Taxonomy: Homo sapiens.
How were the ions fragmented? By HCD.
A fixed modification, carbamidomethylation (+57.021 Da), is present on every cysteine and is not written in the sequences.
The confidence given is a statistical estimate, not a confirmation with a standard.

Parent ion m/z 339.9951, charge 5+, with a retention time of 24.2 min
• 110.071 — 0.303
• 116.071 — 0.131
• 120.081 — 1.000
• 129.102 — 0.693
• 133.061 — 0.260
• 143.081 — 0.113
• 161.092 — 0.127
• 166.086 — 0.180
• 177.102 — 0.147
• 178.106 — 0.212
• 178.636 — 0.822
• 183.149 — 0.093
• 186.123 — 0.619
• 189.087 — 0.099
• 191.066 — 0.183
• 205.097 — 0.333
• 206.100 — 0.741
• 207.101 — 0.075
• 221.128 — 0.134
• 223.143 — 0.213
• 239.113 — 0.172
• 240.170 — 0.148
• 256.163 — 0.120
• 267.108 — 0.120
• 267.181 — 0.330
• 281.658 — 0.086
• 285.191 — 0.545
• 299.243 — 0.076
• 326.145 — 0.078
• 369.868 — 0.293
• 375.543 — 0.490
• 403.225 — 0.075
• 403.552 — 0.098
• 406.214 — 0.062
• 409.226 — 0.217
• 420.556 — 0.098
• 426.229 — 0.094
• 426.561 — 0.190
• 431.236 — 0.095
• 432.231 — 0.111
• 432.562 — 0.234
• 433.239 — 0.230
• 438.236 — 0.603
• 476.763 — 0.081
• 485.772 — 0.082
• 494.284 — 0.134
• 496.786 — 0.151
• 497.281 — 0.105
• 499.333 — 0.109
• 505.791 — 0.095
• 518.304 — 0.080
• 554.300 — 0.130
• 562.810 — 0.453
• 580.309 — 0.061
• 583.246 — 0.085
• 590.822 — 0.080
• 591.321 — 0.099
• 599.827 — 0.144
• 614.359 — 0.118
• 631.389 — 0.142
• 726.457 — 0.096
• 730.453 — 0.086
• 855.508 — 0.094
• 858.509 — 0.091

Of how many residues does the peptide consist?
Length: 15 residues.

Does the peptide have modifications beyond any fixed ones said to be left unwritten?
No, none to report.

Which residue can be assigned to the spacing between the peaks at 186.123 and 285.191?
The interval measures 99.068 and matches valine (V), residue mass 99.068.

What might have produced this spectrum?
GKVVSTHEQVLRTKN
ID confidence: high

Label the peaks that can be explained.
110.071 Imm-H, 133.061 y1, 186.123 b2, 267.181 b3-H2O, 285.191 b3, 326.145 int(STH), 375.543 y9³⁺, 409.226 y10³⁺, 438.236 y11³⁺, 485.772 y8-NH3²⁺, 494.284 y8²⁺, 499.333 int(LRTK), 518.304 y4, 554.300 y9-NH3²⁺, 562.810 y9²⁺, 614.359 y5-NH3, 631.389 y5, 730.453 y6, 858.509 y7